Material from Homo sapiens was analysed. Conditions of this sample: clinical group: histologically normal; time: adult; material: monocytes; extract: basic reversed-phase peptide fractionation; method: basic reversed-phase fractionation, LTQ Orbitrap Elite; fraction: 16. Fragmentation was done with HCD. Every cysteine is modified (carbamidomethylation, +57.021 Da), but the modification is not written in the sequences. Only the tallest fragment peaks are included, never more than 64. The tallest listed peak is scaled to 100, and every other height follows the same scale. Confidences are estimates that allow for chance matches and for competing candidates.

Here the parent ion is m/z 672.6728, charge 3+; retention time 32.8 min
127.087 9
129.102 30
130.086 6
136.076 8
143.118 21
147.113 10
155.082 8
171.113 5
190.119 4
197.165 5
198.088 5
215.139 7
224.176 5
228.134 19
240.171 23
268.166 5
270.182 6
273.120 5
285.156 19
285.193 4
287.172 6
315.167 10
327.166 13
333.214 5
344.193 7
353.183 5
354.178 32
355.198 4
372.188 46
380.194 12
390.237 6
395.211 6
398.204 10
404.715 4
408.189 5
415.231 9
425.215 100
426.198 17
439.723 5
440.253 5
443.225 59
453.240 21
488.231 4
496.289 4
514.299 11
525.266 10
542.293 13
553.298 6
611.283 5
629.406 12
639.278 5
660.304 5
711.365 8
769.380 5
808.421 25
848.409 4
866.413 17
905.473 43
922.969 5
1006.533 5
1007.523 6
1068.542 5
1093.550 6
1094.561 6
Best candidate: (carb)-KLSLEGDHSTPPSAYGSVK
Estimated confidence: very strong, 99%
Close rivals: none
Mass error: +0.3 ppm; Intensity explained: 29%; Observed mass: 2014.997 Da; Order not shown by the fragments: S3-H8, S13-A14, S17-V18
Matched peaks: 147.113 = y1, 333.214 = y3, 390.237 = y4, 553.298 = y5, 711.365 = y7, 808.421 = y8, 404.715 = y8 2+, 905.473 = y9, 453.240 = y9 2+, 1006.533 = y10, 1093.550 = y11, 866.413 = y17 2+, 922.969 = y18 2+, 285.193 = b2, 129.102 = y1-H2O, 130.086 = y1-NH3, 268.166 = b2-NH3, 355.198 = b3-NH3, 769.380 = b7-NH3, 353.183 = int. PPSA, 136.076 = Imm-Y, 1094.561 = y11 isotope